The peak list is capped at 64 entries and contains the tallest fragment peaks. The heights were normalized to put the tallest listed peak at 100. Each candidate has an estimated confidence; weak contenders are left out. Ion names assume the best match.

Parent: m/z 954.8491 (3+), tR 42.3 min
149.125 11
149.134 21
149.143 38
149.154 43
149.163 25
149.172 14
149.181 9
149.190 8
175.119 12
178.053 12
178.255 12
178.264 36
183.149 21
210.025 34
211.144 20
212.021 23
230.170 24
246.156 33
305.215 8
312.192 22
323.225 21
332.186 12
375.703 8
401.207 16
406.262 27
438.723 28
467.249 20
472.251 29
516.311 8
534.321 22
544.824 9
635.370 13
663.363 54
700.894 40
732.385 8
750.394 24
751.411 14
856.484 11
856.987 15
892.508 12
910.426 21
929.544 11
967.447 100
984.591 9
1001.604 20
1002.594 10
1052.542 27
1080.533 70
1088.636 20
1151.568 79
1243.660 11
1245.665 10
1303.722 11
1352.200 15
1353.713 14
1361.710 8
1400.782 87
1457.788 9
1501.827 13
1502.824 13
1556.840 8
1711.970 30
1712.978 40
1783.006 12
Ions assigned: 175.119 y1 +R, 246.156 y2 +A, 472.251 y4 +PE, 1001.604 y6 +PK[+304.2071], 1088.636 y7 +S, 544.824 y7^2, 1303.722 y9 +SQ, 1400.782 y10 +P, 700.894 y10^2, 1501.827 y11 +T, 751.411 y11^2, 1711.970 y13 +PL, 856.484 y13^2, 1783.006 y14 +A, 406.262 b1 +[+304.2071]-T, 534.321 b2 +Q, 663.363 b3 +E, 750.394 b4 +S, 910.426 b5 +C[+57.0215], 967.447 b6 +G, 1080.533 b7 +I, 1151.568 b8 +A, 1361.710 b10 +PL, 516.311 b2-18, 732.385 b4-18, 635.370 a3, 1052.542 a7, 183.149 int(PL-28), 211.144 int(PL), 312.192 int(PLT), 305.215 cleaved tag, 856.987 y13^2+i, 1502.824 y11+i, 1712.978 y13+i
Best hit: [+304.2071]-TQESC[+57.0215]GIAPLTPSQSPK[+304.2071]PEAR
Confidence: firm
PTMs: a TMTpro tag on the N-terminus, carbamidomethylation on C5 and a TMTpro tag on K17
Molecular formula: C110[13C]14H206N30[15N]4O40S
Precursor error: +1.8 ppm
Backbone bonds with an ion: 16 of 20
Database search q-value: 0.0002
Protein's organism: Mus musculus
Residues the ladder does not order: P9-L10, S13-Q14, P16-K17, P18-E19

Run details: The specimen is from Mus musculus. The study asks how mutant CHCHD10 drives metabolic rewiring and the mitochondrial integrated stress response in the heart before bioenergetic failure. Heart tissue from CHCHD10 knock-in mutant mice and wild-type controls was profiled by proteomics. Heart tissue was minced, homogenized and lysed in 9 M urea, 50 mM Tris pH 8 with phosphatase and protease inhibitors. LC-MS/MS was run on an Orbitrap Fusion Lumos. Sample conditions: material: heart. The sample was digested using trypsin. Acquisition: HCD on Orbitrap Fusion Lumos.